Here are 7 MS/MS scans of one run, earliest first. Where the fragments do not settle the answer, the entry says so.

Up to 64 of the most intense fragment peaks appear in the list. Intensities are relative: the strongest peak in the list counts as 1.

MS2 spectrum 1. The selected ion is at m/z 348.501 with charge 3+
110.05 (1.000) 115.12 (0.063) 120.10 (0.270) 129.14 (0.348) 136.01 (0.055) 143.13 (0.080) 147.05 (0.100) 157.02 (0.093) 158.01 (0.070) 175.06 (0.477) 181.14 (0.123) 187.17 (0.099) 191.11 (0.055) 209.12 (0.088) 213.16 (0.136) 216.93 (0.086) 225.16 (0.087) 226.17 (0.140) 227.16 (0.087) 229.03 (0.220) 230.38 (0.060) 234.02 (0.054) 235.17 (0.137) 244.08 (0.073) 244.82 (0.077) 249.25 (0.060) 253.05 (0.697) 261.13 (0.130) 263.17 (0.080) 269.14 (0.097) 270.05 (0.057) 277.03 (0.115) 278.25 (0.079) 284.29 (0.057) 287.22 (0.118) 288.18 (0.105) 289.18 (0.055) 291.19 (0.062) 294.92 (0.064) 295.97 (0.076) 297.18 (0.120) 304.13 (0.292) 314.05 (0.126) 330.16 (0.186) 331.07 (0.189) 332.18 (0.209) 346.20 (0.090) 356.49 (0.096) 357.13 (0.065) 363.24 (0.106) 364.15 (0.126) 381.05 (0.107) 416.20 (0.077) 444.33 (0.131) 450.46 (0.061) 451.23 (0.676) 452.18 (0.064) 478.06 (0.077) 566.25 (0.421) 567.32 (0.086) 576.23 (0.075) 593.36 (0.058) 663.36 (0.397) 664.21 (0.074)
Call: HDKPDFER - 99%
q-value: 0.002
Source protein: Titin (TTN, Q8WZ42)
Peaks accounted for: [(175.06, "y1"), (304.13, "y2"), (451.23, "y3"), (226.17, "y3^2"), (566.25, "y4"), (663.36, "y5"), (332.18, "y5^2"), (253.05, "b2"), (191.11, "b3^2"), (593.36, "b5"), (297.18, "b5^2"), (364.15, "b3-NH3"), (576.23, "b5-NH3"), (225.16, "a2"), (110.05, "imm H"), (120.10, "imm F"), (452.18, "y3 13C"), (567.32, "y4 13C"), (664.21, "y5 13C")]

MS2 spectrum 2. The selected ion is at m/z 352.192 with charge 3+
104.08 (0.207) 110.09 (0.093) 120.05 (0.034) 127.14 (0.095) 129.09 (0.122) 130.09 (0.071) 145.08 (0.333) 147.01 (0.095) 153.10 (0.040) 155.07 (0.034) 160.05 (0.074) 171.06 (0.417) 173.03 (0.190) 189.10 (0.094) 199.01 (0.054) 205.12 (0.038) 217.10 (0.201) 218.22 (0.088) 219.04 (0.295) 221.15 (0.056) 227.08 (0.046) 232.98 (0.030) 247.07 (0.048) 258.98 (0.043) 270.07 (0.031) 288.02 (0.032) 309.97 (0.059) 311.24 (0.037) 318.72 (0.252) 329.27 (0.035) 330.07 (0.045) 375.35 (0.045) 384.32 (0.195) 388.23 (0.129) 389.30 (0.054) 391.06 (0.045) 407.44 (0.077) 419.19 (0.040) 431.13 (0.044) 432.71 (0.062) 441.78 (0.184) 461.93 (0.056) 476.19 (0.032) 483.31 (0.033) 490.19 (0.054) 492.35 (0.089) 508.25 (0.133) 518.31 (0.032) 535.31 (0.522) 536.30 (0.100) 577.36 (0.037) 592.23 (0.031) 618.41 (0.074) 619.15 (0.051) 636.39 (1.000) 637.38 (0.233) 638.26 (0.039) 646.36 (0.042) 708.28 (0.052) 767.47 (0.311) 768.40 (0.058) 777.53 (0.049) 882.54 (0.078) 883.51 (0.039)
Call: SMAFKAMLR - 40%
Peaks accounted for: [(145.08, "y2^2"), (490.19, "y4"), (219.04, "b2"), (110.09, "b2^2"), (636.39, "b6"), (318.72, "b6^2"), (767.47, "b7"), (384.32, "b7^2"), (104.08, "imm M"), (120.05, "imm F"), (637.38, "b6 13C"), (768.40, "b7 13C")]

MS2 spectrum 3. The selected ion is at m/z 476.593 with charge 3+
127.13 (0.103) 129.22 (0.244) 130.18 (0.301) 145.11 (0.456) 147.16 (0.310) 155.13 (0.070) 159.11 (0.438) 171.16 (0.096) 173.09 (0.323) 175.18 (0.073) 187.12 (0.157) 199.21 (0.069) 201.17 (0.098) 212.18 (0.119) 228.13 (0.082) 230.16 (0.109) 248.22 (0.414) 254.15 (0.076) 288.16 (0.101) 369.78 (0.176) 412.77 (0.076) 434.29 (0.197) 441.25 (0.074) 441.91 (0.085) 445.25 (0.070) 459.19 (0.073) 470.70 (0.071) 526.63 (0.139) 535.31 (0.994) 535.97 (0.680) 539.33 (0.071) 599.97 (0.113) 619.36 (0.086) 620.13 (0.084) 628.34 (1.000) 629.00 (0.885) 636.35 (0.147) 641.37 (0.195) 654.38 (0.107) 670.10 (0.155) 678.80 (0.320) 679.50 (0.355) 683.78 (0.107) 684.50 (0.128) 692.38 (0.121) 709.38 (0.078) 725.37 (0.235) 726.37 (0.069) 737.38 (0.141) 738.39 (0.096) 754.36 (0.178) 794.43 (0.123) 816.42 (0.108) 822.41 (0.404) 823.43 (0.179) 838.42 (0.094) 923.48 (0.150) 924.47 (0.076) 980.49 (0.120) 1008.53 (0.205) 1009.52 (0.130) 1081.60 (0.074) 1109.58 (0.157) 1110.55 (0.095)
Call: ATGEPRPTAIWTK - 99%
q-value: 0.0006
Source protein: Titin (TTN, Q8WZ42)
Peaks accounted for: [(147.16, "y1"), (248.22, "y2"), (434.29, "y3"), (816.42, "y7"), (535.31, "y9^2"), (599.97, "y10^2"), (628.34, "y11^2"), (678.80, "y12^2"), (173.09, "b2"), (230.16, "b3"), (709.38, "b7"), (441.25, "b9^2"), (641.37, "b12^2"), (129.22, "y1-H2O"), (670.10, "y12-H2O^2"), (155.13, "b2-H2O"), (212.18, "b3-H2O"), (145.11, "a2"), (470.70, "p-H2O^3"), (159.11, "imm W")]

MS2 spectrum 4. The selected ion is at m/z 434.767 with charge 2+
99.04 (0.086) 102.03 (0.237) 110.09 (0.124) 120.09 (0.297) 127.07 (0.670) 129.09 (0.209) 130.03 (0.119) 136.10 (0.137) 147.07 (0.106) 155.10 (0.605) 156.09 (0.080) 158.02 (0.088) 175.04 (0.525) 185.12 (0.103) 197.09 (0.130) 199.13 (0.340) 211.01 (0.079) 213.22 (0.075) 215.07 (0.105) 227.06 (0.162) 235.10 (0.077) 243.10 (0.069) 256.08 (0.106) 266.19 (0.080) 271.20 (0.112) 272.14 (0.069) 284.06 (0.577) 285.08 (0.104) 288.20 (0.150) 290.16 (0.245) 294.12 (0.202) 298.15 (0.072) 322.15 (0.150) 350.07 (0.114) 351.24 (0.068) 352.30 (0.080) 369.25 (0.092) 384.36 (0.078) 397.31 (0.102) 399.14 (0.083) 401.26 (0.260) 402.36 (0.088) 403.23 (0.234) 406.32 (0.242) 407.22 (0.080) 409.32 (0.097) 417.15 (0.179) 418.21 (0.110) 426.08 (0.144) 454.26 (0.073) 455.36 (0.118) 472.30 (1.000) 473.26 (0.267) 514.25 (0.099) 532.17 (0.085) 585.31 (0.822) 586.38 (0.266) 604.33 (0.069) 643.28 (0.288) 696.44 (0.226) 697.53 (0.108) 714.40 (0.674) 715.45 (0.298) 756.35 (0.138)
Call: GPEIALLR - 99%
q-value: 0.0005
Peaks accounted for: [(175.04, "y1"), (288.20, "y2"), (401.26, "y3"), (472.30, "y4"), (585.31, "y5"), (714.40, "y6"), (406.32, "y7^2"), (155.10, "b2"), (284.06, "b3"), (158.02, "y1-NH3"), (384.36, "y3-NH3"), (454.26, "y4-H2O"), (696.44, "y6-H2O"), (127.07, "a2"), (256.08, "a3"), (397.31, "b4 or y7-H2O^2"), (402.36, "y3 13C"), (473.26, "y4 13C"), (586.38, "y5 13C"), (697.53, "y6-H2O 13C"), (715.45, "y6 13C")]

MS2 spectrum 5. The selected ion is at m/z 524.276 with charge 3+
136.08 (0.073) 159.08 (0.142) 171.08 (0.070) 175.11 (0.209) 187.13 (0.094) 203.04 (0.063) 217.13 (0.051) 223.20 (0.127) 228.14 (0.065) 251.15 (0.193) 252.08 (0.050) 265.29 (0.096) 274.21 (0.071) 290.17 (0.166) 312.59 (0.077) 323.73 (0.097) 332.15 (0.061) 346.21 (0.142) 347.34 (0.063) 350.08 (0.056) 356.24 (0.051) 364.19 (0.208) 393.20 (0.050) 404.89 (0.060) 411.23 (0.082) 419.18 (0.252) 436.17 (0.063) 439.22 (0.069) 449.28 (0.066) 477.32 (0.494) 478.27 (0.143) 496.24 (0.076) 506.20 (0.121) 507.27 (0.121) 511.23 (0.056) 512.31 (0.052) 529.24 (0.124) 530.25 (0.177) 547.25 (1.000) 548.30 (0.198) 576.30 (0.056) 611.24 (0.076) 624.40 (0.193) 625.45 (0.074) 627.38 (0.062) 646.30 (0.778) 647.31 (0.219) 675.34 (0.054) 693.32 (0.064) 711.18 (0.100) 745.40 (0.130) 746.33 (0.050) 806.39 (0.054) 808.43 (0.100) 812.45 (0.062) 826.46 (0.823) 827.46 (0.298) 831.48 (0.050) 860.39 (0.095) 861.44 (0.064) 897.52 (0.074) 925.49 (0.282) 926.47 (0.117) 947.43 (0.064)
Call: HILIFSDVVQEDR - 90%
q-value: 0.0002
Source protein: Myosin-binding protein C, fast-type (MYBPC2, Q14324)
Peaks accounted for: [(175.11, "y1"), (290.17, "y2"), (419.18, "y3"), (547.25, "y4"), (274.21, "y4^2"), (646.30, "y5"), (323.73, "y5^2"), (745.40, "y6"), (860.39, "y7"), (947.43, "y8"), (251.15, "b2"), (364.19, "b3"), (477.32, "b4"), (624.40, "b5"), (356.24, "b6^2"), (826.46, "b7"), (925.49, "b8"), (529.24, "y4-H2O"), (530.25, "y4-NH3"), (346.21, "b3-H2O"), (808.43, "b7-H2O"), (223.20, "a2"), (449.28, "a4"), (478.27, "b4 13C"), (548.30, "y4 13C"), (625.45, "b5 13C"), (647.31, "y5 13C"), (746.33, "y6 13C"), (827.46, "b7 13C"), (861.44, "y7 13C"), (926.47, "b8 13C")]

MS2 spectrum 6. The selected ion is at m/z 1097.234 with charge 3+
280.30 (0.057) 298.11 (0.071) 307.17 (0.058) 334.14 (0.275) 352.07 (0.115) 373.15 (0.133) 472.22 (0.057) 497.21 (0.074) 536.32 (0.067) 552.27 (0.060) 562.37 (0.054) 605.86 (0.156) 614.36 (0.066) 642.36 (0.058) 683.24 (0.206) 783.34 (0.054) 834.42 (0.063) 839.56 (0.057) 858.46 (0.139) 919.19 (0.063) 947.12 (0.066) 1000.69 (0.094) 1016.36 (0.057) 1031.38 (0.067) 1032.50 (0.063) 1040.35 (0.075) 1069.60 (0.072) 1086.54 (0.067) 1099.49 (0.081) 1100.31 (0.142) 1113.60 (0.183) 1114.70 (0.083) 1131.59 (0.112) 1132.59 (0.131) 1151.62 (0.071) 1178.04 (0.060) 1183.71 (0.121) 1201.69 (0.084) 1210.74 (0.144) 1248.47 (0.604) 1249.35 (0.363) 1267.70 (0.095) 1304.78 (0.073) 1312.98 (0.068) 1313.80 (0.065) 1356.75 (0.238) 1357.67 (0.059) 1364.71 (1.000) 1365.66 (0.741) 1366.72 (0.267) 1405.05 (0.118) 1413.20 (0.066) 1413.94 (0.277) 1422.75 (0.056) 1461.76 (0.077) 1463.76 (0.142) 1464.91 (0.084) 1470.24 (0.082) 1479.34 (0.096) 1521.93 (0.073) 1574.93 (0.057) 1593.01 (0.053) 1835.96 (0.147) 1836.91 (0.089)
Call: STYLNSEPTVAQYPFKVPGPPGTPVVTLSSR - 90%
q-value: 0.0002
Source protein: Titin (TTN, Q8WZ42)
Peaks accounted for: [(858.46, "y8"), (1113.60, "y11"), (1210.74, "y12"), (605.86, "y12^2"), (1267.70, "y13"), (1364.71, "y14"), (1463.76, "y15"), (1835.96, "y18"), (1099.49, "y21^2"), (1248.47, "y24^2"), (1413.20, "y27^2"), (1470.24, "y28^2"), (352.07, "b3"), (497.21, "b9^2"), (1040.35, "b19^2"), (1574.93, "y16-NH3"), (1593.01, "y30-H2O^2"), (334.14, "b3-H2O"), (1031.38, "b19-H2O^2"), (1114.70, "y11 13C"), (1365.66, "y14 13C"), (1464.91, "y15 13C"), (1836.91, "y18 13C")]

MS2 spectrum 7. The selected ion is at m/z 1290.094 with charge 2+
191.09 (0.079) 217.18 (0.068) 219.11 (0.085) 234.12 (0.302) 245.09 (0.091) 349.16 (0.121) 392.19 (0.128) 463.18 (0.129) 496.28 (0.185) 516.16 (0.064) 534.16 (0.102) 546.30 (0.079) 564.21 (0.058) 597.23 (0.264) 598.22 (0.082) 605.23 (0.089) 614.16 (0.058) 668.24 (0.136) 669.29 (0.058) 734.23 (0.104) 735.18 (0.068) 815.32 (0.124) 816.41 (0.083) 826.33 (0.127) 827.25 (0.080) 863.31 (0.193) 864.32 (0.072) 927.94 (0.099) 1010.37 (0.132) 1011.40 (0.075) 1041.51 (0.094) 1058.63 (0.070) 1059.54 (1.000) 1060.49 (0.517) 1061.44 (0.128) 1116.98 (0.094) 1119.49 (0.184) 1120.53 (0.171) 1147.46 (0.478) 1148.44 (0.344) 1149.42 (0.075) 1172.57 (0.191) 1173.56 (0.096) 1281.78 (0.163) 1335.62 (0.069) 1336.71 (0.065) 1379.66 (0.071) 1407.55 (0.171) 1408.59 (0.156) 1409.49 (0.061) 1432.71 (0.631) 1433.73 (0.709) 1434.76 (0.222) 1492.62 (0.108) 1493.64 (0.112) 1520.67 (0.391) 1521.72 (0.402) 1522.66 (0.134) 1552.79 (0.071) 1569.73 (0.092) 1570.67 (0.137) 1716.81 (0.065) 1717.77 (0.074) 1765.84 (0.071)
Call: AFEDAAEEFHPYIPFFATFDSK - 99%
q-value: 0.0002
Source protein: Calsequestrin-1 (CASQ1, P31415)
Peaks accounted for: [(234.12, "y2"), (349.16, "y3"), (496.28, "y4"), (597.23, "y5"), (668.24, "y6"), (815.32, "y7"), (1059.54, "y9"), (1172.57, "y10"), (1335.62, "y11"), (1432.71, "y12"), (1569.73, "y13"), (1716.81, "y14"), (1116.98, "y19^2"), (219.11, "b2"), (463.18, "b4"), (534.16, "b5"), (605.23, "b6"), (734.23, "b7"), (863.31, "b8"), (1010.37, "b9"), (1147.46, "b10"), (1407.55, "b12"), (1520.67, "b13"), (217.18, "y2-NH3"), (1041.51, "y9-H2O"), (1552.79, "y13-NH3"), (516.16, "b5-H2O"), (191.09, "a2"), (1119.49, "a10"), (1379.66, "a12"), (1492.62, "a13"), (598.22, "y5 13C"), (669.29, "y6 13C"), (816.41, "y7 13C"), (864.32, "b8 13C"), (1011.40, "b9 13C"), (1060.49, "y9 13C"), (1148.44, "b10 13C"), (1173.56, "y10 13C"), (1336.71, "y11 13C"), (1408.59, "b12 13C"), (1521.72, "b13 13C"), (1717.77, "y14 13C")]

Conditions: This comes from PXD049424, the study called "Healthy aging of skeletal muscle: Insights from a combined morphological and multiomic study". Species: Homo sapiens. The proteins had been digested by trypsin. Fragmentation was carried out by HCD, with Orbitrap Fusion Lumos as the instrument. MS2 resolution: low (0.5 m/z tolerance).